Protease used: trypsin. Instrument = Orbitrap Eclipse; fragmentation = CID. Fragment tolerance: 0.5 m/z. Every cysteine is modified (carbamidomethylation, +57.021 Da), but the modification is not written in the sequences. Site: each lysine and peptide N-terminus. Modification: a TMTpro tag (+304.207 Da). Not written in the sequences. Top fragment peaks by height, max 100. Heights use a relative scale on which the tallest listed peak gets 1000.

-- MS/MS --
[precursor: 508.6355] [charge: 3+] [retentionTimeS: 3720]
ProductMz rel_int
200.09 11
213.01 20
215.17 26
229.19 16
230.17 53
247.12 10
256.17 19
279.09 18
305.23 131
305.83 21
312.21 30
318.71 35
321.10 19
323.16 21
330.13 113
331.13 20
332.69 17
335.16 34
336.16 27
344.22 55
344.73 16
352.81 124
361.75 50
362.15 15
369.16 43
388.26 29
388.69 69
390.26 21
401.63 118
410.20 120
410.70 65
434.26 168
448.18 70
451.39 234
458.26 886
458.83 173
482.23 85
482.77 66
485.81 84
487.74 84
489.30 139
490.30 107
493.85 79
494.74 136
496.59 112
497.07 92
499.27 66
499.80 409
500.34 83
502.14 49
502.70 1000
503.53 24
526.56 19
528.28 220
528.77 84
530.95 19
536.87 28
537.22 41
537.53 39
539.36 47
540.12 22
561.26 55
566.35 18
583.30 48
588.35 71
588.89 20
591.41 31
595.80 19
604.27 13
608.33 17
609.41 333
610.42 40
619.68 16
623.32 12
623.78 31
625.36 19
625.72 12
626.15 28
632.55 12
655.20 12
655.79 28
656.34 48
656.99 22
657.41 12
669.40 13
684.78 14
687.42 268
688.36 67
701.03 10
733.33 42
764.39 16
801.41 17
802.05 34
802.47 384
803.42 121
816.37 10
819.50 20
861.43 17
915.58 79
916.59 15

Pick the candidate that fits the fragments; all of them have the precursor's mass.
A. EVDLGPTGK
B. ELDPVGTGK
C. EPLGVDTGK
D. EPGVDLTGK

D: EPGVDLTGK.

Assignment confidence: 99%
Annotated peaks: [(451.39, "y(1)"), (609.41, "y(3)"), (305.23, "y(3)^2"), (361.75, "y(4)^2"), (434.26, "b(1)"), (588.35, "b(3)"), (687.42, "b(4)"), (344.22, "b(4)^2"), (802.47, "b(5)"), (401.63, "b(5)^2"), (915.58, "b(6)"), (458.26, "b(6)^2"), (591.41, "y(3)-H2O"), (352.81, "y(4)-H2O^2"), (499.80, "b(7)-H2O^2"), (528.28, "b(8)-H2O^2"), (502.70, "prec-H2O^3"), (610.42, "y(3)+i"), (688.36, "b(4)+i"), (803.42, "b(5)+i"), (916.59, "b(6)+i")]